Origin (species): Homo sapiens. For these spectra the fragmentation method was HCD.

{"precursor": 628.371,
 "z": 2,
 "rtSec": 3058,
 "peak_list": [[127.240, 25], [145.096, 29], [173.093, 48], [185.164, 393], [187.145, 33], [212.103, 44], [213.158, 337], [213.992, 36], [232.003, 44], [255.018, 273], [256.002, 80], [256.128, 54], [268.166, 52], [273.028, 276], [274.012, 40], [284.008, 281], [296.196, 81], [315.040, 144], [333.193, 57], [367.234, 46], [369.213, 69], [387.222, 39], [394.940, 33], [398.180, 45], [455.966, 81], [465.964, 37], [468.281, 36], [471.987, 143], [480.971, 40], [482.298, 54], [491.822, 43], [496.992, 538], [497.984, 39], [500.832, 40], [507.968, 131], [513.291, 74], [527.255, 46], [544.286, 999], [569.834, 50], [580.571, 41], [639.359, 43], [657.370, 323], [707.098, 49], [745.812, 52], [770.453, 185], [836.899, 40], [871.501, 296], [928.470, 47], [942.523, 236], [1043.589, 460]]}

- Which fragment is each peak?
  int(TA-CO) = 145.10 | int(TA) = 173.09 | a2 = 185.16 | int(PN) = 212.10 | b2 = 213.16 | b3-H2O = 296.20 | y2 = 333.19 | b4-H2O = 367.23 | int(LTAT) = 387.22 | int(PNW) = 398.18 | b5-H2O = 468.28 | y9-H2O++ = 513.29 | y4-NH3 = 527.26 | y4 = 544.29 | y10-H2O++ = 569.83 | y5 = 657.37 | y6 = 770.45 | y7 = 871.50 | y9 = 1043.59

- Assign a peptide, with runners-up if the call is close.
  VLTATLLPNWK
Certainty: 99%

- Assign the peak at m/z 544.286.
  At m/z 544.286: y4, corresponding to the last 4 residues (PNWK), charge 1+.

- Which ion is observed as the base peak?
  m/z 544.286 is y4: the last 4 residues (PNWK), charge 1+.

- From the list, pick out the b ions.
  b2.